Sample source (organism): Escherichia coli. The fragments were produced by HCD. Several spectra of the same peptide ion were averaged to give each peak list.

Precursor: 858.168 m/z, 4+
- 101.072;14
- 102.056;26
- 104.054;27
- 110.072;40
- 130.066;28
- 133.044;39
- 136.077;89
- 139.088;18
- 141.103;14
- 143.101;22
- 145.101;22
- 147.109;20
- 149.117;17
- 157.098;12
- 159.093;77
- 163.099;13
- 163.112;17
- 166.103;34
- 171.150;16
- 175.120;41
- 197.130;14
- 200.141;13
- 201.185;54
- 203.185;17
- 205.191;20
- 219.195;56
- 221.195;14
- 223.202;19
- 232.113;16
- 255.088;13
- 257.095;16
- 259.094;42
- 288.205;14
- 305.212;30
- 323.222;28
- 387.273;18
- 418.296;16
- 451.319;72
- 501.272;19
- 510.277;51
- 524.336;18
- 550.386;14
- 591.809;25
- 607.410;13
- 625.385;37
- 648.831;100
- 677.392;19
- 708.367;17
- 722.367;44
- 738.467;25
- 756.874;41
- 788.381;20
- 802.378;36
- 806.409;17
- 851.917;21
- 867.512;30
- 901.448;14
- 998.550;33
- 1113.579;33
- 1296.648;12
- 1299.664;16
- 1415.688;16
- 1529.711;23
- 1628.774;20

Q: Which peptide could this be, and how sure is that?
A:
1. [+304.2054]-RTDGSPTYNFC[+57.0215]VVVDDWDMEITHVIR (firm)

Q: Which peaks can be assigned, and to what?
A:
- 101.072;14 [?]
- 102.056;26 [immonium E]
- 104.054;27 [immonium M]
- 110.072;40 [immonium H]
- 130.066;28 [?]
- 133.044;39 [immonium C(cam)]
- 136.077;89 [immonium Y]
- 139.088;18 [?]
- 141.103;14 [?]
- 143.101;22 [?]
- 145.101;22 [?]
- 147.109;20 [?]
- 149.117;17 [?]
- 157.098;12 [?]
- 159.093;77 [immonium W]
- 163.099;13 [?]
- 163.112;17 [?]
- 166.103;34 [?]
- 171.150;16 [?]
- 175.120;41 [y1]
- 197.130;14 [?]
- 200.141;13 [?]
- 201.185;54 [?]
- 203.185;17 [?]
- 205.191;20 [?]
- 219.195;56 [?]
- 221.195;14 [?]
- 223.202;19 [?]
- 232.113;16 [?]
- 255.088;13 [?]
- 257.095;16 [?]
- 259.094;42 [?]
- 288.205;14 [y2]
- 305.212;30 [whole tag]
- 323.222;28 [?]
- 387.273;18 [y3]
- 418.296;16 [?]
- 451.319;72 [?]
- 501.272;19 [b7-H2O 2+]
- 510.277;51 [b7 2+]
- 524.336;18 [y4]
- 550.386;14 [?]
- 591.809;25 [b8 2+]
- 607.410;13 [?]
- 625.385;37 [y5]
- 648.831;100 [b9 2+]
- 677.392;19 [b3]
- 708.367;17 [?]
- 722.367;44 [b10 2+]
- 738.467;25 [y6]
- 756.874;41 [?]
- 788.381;20 [?]
- 802.378;36 [b11 2+]
- 806.409;17 [?]
- 851.917;21 [b12 2+]
- 867.512;30 [y7]
- 901.448;14 [b13 2+]
- 998.550;33 [y8]
- 1113.579;33 [y9]
- 1296.648;12 [b9]
- 1299.664;16 [y10]
- 1415.688;16 [?]
- 1529.711;23 [y12]
- 1628.774;20 [y13]

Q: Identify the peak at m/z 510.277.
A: The peak at m/z 510.277 is assigned to b7 2+, which represents the first 7 residues (RTDGSPT), charge 2+.

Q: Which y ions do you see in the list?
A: y1, y2, y3, y4, y5, y6, y7, y8, y9, y10, y12 and y13.

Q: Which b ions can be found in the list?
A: b3, b7, b8, b9, b10, b11, b12 and b13.

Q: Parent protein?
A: Glutamate--tRNA ligase (gltX, P04805), residues 174 to 199.